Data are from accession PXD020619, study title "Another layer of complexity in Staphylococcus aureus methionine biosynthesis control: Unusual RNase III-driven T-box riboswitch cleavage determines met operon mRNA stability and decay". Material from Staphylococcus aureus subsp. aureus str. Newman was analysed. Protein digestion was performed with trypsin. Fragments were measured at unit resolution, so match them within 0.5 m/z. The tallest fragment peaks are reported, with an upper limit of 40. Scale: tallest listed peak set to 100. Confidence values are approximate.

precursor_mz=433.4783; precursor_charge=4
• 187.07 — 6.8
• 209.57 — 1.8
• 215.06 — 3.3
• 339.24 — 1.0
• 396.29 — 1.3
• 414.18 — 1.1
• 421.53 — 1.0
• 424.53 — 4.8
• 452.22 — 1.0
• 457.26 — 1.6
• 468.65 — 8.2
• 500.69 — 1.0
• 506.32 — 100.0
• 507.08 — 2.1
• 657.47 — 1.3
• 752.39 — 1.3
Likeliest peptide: DVLNNDK(+8)EVYDPR(+10)K(+8)
Estimated probability: 0.40
Peak annotations: 506.32 y12 3+, 215.06 b2, 187.07 a2, 468.65 b8 2+ or y11 3+